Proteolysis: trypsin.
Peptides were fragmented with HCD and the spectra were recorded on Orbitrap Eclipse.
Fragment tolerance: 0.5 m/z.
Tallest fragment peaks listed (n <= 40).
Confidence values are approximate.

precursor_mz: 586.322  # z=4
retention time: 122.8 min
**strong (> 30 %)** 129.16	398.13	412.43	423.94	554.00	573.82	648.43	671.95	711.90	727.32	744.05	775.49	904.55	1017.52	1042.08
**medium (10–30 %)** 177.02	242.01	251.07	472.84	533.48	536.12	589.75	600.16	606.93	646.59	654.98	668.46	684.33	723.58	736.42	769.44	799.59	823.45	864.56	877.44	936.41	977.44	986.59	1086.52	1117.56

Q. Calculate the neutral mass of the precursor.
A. The value is 2341.259 Da, the product of (m/z − 1.00728) and 4.

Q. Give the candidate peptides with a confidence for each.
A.
1) LPDIREVLTC(cam)KIEELGSELK [99%]

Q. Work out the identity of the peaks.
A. y(1)-H2O at 129.16, b(7)++ at 412.43, y(5) at 533.48, y(10)++ at 573.82, y(6) at 646.59, y(19)+++ at 744.05, y(7) at 775.49, b(7) at 823.45, y(8) at 904.55, b(8) at 936.41, b(17)++ at 977.44, y(9) at 1017.52, b(18)++ at 1042.08

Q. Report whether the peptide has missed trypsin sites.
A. missed=2; after R5 and K11.

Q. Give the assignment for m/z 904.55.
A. Ion y(8) is the peak at m/z 904.55: the last 8 residues (EELGSELK), charge 1+.

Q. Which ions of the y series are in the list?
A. y5, y6, y7, y8, y9, y10 and y19.